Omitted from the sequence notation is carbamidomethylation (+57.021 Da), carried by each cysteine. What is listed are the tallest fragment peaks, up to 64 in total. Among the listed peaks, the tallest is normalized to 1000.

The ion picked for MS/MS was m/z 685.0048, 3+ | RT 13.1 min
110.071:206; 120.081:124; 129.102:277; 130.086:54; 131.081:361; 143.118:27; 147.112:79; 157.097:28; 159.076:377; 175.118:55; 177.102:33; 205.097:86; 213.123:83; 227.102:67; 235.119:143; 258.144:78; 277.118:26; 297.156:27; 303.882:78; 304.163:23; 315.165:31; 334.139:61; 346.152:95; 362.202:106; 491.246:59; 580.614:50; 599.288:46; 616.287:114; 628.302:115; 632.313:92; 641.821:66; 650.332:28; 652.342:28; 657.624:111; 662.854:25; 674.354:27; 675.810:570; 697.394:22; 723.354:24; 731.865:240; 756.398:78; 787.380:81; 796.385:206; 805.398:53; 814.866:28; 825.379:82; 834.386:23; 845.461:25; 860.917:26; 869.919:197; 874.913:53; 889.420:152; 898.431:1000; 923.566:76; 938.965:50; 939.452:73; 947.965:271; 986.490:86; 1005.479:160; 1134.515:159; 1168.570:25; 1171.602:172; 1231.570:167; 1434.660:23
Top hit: SAVGFEYQGKTEKHESQK [confident]
Molecular formula: C89H137N25O31 | Precursor mass error: +0.7 ppm | Explained intensity: 68% | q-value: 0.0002 | Protein match: Src substrate cortactin (CTTN, Q14247) | Residues: 209-226 | Species: Homo sapiens | Observed mass: 2051.993 Da
Peak annotations: 147.11 y1 | 362.20 y3 | 491.25 y4 | 628.30 y5 | 756.40 y6 | 986.49 y8 | 1171.60 y10 | 650.33 y11(2+) | 731.87 y12(2+) | 796.39 y13(2+) | 869.92 y14(2+) | 898.43 y15(2+) | 599.29 y15(3+) | 947.97 y16(2+) | 632.31 y16(3+) | 159.08 b2 | 258.14 b3 | 315.17 b4 | 1168.57 b11 | 129.10 y1-H2O | 130.09 y1-NH3 | 641.82 y11-NH3(2+) | 723.35 y12-NH3(2+) | 787.38 y13-H2O(2+) | 860.92 y14-H2O(2+) | 889.42 y15-H2O(2+) | 938.97 y16-H2O(2+) | 939.45 y16-NH3(2+) | 297.16 b4-H2O | 131.08 a2 | 157.10 internal VG | 177.10 internal GF-CO | 205.10 internal GF | 277.12 internal FE | 304.16 internal VGF | 334.14 internal GFE | 110.07 immonium H | 120.08 immonium F
Likely co-fragmented peptide: HPEAEMAQNSVR (2+, m/z 684.82): 175.12 y1 | 235.12 b2 | 674.35 y6 | 805.40 y7 | 1005.48 y9 | 1134.52 y10 | 1231.57 y11

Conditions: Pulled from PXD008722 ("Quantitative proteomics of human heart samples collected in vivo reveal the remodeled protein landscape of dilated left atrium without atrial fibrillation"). The sample material stems from Homo sapiens. Recorded for this sample: material: right atrium biopsy; clinical group: mitral valve regurgitation; fraction: 12. The proteins had been digested by trypsin. Run on Q Exactive, fragmented with HCD.